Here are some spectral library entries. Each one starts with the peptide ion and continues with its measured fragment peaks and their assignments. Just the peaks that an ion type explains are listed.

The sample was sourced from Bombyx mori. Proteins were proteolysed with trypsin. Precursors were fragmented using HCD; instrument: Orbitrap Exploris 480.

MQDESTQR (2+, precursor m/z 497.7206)
104.054 100 imm. M
112.088 12 imm. R-NH3
158.094 12 y1-NH3
175.120 69 y1
243.081 18 b2-NH3
260.108 13 b2
423.194 13 y7-H2O(2+)
491.262 26 y4
602.294 10 y5-H2O
620.307 47 y5
735.332 96 y6
846.365 33 y7-NH3
863.391 26 y7
Assignment confidence: confident, 99%

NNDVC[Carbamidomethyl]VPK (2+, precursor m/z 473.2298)
129.103 63 y1-H2O
130.087 30 y1-NH3
133.045 10 imm. C(cam)
147.114 47 y1
212.068 13 b2-NH3
226.158 16 y2-H2O
229.096 9 b2
244.167 100 y2
327.098 5 b3-NH3
343.237 10 y3
344.126 5 b3
375.135 9 int(DVC[Carbamidomethyl])
486.252 7 y4-NH3
503.268 27 y4
602.335 19 y5
717.368 13 y6
814.398 5 y7-NH3
831.412 7 y7
Assignment confidence: confident, 99%

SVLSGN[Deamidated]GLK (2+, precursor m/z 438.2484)
129.102 26 y1-H2O
130.087 13 y1-NH3
147.114 21 y1
159.114 100 a2
187.109 28 b2
260.198 4 y2
300.195 4 b3
317.221 16 y3
432.248 9 y4
489.272 12 y5
576.303 30 y6
671.374 6 y7-H2O
689.387 34 y7
Assignment confidence: confident, 99%